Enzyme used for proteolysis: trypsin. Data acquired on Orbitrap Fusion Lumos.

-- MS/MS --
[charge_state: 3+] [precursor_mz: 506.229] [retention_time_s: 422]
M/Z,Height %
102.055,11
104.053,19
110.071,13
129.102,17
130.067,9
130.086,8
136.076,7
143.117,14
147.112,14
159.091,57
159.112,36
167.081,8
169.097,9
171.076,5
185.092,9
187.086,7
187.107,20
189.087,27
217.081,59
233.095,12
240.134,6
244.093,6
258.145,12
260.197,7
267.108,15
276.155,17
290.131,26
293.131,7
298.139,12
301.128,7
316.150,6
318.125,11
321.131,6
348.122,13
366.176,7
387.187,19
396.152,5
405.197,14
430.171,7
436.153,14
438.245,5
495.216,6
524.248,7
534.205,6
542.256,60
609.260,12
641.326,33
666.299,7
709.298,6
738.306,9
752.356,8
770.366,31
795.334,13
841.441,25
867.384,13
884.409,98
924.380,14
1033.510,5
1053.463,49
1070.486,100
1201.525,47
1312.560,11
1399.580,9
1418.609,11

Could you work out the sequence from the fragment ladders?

The uncharged mass of the precursor at m/z 506.229 (3+) is 1515.665 Da.

y ions read from the C-terminal end; the starting point is water plus a proton (19.018):
y1 147.112: +128.094 = K
y2 276.155: +129.043 = E
y3 405.197: +129.042 = E
y4 542.256: +137.059 = H
y5 641.326: +99.070 = V
y6 770.366: +129.040 = E
y7 884.409: +114.043 = N
y8 1070.486: +186.077 = W
y9 1201.525: +131.039 = M
Between the last y ion and the whole peptide (MH+): 315.15 = an unread stretch

Series: b; read from: N-terminus; start: a proton (1.007):
b2 187.107: +186.100 = a gap that could be S + V
b3 316.150: +129.043 = E

So far the sequence reads [gap 186.100]EMWNEVHEEK, with masses in place of the unread parts.

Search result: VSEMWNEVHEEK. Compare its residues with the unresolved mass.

186.100 Da is VS, whose residues add up to 186.100.
The whole peptide comes to 1515.666 Da, against 1515.665 measured.

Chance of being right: 0.99
Peak annotations:
imm(E) 102.055
imm(M) 104.053
imm(H) 110.071
y1-18 129.102
y2-17^2+ 130.067
y1-17 130.086
y1 147.112
imm(W) 159.091
a2 159.112
b2-18 169.097
b2 187.107
SE-28 internal 189.087
SE internal 217.081
NE internal 244.093
y2-18 258.145
HE internal 267.108
y2 276.155
MW-28 internal 290.131
b3-18 298.139
WN internal 301.128
b3 316.150
MW internal 318.125
SEM internal 348.122
EVH internal 366.176
y3-18 387.187
HEE internal 396.152
y3 405.197
WNE internal 430.171
EVHE internal 495.216
y4-18 524.248
y4 542.256
y5 641.326
y11^2+ 709.298
y6-18 752.356
y6 770.366
y7-17 867.384
y7 884.409
y8-17 1053.463
y8 1070.486
y9 1201.525
y10-18 1312.560
y11-18 1399.580